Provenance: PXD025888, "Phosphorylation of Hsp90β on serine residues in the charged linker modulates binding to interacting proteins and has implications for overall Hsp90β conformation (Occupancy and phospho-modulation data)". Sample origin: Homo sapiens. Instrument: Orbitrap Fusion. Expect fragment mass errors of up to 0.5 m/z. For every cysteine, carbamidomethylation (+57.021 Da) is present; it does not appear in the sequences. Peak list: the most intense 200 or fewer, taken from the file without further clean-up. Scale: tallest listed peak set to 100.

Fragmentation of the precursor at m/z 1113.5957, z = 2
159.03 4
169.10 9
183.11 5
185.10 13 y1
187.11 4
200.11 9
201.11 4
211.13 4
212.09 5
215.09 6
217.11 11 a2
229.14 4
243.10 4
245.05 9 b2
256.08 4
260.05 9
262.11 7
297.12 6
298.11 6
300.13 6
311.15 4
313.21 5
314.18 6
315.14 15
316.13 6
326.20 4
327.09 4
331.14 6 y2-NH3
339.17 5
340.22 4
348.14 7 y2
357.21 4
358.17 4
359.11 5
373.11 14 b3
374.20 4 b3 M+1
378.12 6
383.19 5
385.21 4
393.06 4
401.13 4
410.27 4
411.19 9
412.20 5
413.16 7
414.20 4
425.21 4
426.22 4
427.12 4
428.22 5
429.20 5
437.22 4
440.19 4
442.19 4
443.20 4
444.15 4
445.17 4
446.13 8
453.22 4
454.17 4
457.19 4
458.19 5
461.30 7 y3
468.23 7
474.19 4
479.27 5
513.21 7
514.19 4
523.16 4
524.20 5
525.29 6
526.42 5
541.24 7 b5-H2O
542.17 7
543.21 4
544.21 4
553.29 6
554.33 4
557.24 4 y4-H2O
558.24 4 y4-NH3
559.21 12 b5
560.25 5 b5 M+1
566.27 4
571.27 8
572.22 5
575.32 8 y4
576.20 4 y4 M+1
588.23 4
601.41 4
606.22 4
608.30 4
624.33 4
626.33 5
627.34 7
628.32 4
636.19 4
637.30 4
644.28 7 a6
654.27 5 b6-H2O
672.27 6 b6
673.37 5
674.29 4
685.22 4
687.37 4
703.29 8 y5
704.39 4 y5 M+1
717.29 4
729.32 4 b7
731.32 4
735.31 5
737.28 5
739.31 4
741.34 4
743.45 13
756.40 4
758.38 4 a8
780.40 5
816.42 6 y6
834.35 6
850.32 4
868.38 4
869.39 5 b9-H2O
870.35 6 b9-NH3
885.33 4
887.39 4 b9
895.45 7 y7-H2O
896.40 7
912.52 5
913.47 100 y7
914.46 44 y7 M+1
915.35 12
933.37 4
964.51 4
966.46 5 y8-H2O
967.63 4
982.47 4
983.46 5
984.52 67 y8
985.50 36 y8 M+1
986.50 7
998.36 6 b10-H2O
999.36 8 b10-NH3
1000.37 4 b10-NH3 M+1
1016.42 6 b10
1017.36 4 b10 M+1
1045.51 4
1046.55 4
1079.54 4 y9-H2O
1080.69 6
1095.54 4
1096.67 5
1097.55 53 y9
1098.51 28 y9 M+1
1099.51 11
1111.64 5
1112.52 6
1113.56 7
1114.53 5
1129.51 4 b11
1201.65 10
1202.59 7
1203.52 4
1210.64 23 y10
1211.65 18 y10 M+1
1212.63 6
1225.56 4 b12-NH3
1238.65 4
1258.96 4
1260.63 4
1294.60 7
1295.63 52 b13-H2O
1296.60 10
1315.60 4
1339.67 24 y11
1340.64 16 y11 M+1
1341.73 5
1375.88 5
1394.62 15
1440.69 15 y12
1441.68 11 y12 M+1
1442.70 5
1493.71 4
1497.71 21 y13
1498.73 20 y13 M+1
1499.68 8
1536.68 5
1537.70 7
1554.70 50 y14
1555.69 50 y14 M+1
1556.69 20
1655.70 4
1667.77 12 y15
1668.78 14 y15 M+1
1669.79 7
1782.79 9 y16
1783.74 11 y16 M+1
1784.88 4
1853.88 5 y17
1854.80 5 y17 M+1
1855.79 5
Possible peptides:
1. LMQADLGGTEILAPLQNIYR(+10), 99%
Mods: a heavy SILAC label on R20; Chemical formula: C92[13C]6H162N22[15N]4O30S; Error: +0.7 ppm; Matched intensity: 55%; Backbone bonds with an ion: 18 of 19; Protein: von Willebrand factor A domain-containing protein 5A (VWA5A, O00534); Protein positions: 359-378; Precursor neutral mass: 2225.177 Da; Order taken from the database: L1-M2